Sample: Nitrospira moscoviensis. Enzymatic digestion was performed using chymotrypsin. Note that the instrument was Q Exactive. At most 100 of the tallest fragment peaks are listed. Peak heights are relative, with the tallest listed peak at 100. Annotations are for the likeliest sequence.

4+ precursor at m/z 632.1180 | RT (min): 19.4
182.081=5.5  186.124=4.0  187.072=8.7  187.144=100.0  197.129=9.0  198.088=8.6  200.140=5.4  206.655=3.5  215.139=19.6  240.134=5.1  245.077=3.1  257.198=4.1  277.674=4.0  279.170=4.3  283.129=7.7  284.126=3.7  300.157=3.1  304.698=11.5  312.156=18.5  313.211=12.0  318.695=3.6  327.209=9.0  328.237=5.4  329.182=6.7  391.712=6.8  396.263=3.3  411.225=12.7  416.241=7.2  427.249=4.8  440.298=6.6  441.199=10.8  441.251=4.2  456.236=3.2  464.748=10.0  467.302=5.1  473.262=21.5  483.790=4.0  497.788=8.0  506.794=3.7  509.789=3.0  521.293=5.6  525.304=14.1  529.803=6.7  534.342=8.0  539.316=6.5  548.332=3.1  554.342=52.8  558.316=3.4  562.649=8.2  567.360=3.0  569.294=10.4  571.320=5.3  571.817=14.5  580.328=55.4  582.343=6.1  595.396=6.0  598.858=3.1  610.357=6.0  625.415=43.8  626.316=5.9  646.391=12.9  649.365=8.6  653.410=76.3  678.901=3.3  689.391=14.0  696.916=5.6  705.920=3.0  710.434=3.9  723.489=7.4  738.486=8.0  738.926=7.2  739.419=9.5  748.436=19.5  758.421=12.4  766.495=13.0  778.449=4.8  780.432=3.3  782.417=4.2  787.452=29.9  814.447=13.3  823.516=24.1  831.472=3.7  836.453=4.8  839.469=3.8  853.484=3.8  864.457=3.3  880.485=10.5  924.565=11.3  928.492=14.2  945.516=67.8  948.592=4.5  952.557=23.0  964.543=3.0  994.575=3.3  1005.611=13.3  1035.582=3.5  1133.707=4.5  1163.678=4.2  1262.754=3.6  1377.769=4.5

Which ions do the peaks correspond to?
- 182.081: y1
- 277.674: b5²⁺
- 283.129: y2
- 284.126: int(GEP)
- 300.157: int(LGE)
- 312.156: int(PVD)
- 318.695: b6-NH3²⁺
- 328.237: int(KAK)
- 396.263: int(KGPI)
- 411.225: y3
- 440.298: b4
- 441.199: int(EPVD)
- 539.316: y4
- 554.342: b5
- 567.360: y10²⁺
- 569.294: int(PVDEK)
- 610.357: y5
- 625.415: a6
- 626.316: int(PVDEKG)
- 653.410: b6
- 689.391: y12²⁺
- 738.926: y13²⁺
- 766.495: b7
- 778.449: y14-H2O²⁺
- 780.432: b15-H2O²⁺
- 787.452: y14²⁺
- 823.516: b8
- 880.485: y16²⁺
- 924.565: a9
- 948.592: y8
- 952.557: b9
- 1005.611: y9
- 1133.707: y10
- 1163.678: b22-H2O²⁺
- 1262.754: y11
- 1377.769: y12

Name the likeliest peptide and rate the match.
{"GRLINVLGEPVDEKGPIKAKKTY": "near certain, 99%"}

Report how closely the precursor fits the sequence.
Theoretical m/z = 632.1167, thus error = +2.1 ppm.

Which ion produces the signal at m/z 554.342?
m/z 554.342, ion b5, the first 5 residues (GRLIN), charge 1+.